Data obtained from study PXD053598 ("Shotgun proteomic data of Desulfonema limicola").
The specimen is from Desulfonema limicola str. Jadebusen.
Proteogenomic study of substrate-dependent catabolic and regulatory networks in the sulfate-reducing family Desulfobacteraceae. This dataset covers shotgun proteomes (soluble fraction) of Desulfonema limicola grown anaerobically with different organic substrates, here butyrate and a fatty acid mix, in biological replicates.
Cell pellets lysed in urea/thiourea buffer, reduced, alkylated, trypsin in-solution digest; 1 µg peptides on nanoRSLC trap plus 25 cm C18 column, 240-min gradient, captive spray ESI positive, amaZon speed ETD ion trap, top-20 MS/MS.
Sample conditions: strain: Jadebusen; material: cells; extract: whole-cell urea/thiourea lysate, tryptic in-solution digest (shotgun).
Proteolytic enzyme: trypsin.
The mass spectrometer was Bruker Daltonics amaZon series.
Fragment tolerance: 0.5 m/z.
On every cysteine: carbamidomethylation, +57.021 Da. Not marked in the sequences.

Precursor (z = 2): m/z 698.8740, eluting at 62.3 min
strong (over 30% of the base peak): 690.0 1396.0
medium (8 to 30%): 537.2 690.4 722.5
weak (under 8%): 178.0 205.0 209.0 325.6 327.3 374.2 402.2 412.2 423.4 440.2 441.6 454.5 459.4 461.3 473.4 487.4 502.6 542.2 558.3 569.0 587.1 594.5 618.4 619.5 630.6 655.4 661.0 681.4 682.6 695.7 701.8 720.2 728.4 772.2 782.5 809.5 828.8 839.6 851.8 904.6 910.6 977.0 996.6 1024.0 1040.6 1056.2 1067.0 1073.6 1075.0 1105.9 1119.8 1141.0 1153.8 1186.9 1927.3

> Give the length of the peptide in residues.
13 residues long.

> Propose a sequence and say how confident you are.
IPLYQSHGVASPK - secure

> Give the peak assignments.
b4 487.4; y10(2+) 537.2; y6 558.3; precursor-H2O(2+) 690.0; y8 782.5; b7 839.6; y9 910.6; y10 1073.6